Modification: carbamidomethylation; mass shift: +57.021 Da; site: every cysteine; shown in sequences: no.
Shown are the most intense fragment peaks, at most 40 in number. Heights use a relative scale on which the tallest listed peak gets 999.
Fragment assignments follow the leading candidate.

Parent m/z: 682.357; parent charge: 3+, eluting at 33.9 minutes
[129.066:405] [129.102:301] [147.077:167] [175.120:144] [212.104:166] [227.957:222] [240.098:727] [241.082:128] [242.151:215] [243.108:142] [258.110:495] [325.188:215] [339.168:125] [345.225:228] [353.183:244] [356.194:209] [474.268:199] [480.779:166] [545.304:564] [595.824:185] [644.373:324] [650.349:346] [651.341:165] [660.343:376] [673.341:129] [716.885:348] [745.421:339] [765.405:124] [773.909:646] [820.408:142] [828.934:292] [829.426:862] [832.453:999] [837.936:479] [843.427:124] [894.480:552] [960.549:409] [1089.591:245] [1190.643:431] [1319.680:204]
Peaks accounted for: 175.120 is y_1+, 240.098 is b_2-H2O+, 241.082 is b_2-NH3+, 242.151 is internal-QI, 243.108 is internal-QN, 258.110 is b_2+, 345.225 is y_3+, 353.183 is b_3-H2O+, 356.194 is internal-IQN, 474.268 is y_4+, 480.779 is y_9++, 545.304 is y_5+, 595.824 is y_11++, 644.373 is y_6+, 651.341 is y_12-H2O++, 660.343 is y_12++, 716.885 is y_13++, 745.421 is y_7+, 773.909 is y_14++, 828.934 is y_15-H2O++, 829.426 is y_15-NH3++, 832.453 is y_8+, 837.936 is y_15++, 894.480 is y_16++, 960.549 is y_9+, 1089.591 is y_10+, 1190.643 is y_11+, 1319.680 is y_12+
Plausible peptides:
#1 EQIQNLETEKSTVAEAVR, very strong, 99%
Mods: none | Chemical formula: C85H145N25O33 | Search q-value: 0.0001 | Neutral mass: 2044.049 Da | Order not fixed by the main ion series: E1-Q2, A16-V17

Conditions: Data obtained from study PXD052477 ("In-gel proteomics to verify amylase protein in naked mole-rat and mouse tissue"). Species listed for the study: Mus musculus and Heterocephalus glaber. The digest was prepared with trypsin. Setup: Orbitrap Exploris 480, HCD.